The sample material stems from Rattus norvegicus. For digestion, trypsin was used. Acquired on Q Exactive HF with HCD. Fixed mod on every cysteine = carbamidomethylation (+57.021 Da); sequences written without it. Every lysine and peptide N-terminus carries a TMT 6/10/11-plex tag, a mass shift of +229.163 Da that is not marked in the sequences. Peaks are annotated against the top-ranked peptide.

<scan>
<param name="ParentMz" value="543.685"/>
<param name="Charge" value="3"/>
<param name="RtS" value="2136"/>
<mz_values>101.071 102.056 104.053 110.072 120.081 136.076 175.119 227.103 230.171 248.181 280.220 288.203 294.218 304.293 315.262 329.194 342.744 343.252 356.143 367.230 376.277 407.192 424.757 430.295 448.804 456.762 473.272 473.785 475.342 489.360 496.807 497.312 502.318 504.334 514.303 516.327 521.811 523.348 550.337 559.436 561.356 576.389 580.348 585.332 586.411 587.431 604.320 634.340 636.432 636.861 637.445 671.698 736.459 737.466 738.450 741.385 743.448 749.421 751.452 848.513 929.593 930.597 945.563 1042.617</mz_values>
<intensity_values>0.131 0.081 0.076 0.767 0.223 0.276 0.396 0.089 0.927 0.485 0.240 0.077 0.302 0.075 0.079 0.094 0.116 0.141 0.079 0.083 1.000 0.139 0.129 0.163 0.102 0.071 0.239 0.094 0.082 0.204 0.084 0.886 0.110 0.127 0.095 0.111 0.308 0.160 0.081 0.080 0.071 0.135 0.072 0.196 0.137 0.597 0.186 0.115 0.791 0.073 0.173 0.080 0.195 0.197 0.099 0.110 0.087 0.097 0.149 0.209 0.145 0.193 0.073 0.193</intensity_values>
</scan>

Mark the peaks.
y1 +K 376.277, y2 +F 523.348, y3 +L 636.432, y4 +N(deam) 751.452, y5 +P 848.513, y5²⁺ 424.757, y6 +P 945.563, y7 +P 1042.617, y7²⁺ 521.811, b1 +K 587.431, b1²⁺ 294.218, b2²⁺ +P 342.744, b5²⁺ +PPN(deam) 497.312, a1 559.436, internal-PPPN(deam) 407.192, imm(F) 120.081, tag ion 230.171

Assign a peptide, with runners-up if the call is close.
* KPPPN(deam)LFK | high

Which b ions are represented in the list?
b1, b2 and b5.

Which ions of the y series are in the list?
y1, y2, y3, y4, y5, y6 and y7.

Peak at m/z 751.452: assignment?
The ion y4 accounts for m/z 751.452: the last 4 residues (NLFK), charge 1+.